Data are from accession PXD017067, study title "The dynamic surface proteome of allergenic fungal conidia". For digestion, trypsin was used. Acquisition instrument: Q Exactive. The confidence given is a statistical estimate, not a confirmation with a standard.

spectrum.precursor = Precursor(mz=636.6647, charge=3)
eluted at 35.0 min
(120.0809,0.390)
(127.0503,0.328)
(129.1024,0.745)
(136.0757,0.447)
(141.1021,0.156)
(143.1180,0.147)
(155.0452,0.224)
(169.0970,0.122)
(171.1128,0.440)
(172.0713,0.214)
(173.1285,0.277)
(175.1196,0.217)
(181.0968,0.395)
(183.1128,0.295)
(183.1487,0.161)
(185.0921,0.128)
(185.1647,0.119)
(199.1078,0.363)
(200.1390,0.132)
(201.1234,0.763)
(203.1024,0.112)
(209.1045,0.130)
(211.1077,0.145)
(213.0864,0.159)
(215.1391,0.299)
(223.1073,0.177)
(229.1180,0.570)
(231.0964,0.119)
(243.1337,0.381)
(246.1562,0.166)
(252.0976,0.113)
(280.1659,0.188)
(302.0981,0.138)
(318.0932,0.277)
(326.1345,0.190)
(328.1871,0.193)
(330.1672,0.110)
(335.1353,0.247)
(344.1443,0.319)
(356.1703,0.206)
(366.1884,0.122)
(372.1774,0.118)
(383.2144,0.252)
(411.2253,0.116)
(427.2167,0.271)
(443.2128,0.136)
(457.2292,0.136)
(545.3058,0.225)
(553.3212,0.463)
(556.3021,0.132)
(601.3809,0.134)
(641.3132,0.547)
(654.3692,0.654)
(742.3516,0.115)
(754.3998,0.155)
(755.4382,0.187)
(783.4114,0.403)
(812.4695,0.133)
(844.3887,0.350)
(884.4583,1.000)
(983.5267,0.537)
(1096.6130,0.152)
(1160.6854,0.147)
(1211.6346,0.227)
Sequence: GNPTVEVDIVTETGLHRA (confidence 99%)
PTMs: none; Calculated monoisotopic mass: 1906.9749 Da; Mass error: -1.4 ppm; Share of listed intensity explained: 38%; Cleavages seen: 10 of 17; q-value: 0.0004; Measured neutral mass: 1906.972 Da; Cleavage: one end was not made by the enzyme; Residues the ladder does not order: G1-N2, P3-V7, G14-L15, R17-A18
Assigned peaks:
b2-NH3	155.0452
b2	172.0713
y2	246.1562
b3-NH3	252.0976
int(EVD-H2O)	326.1345
int(VEV)	328.1871
int(TVE)	330.1672
int(EVD)	344.1443
y3-NH3	366.1884
y3	383.2144
int(PTVE)	427.2167
int(VEVD)	443.2128
int(EVDI)	457.2292
y5	553.3212
int(PTVEVD)	641.3132
y6	654.3692
y7	783.4114
y8	884.4583
y9	983.5267
y10	1096.6130
y11	1211.6346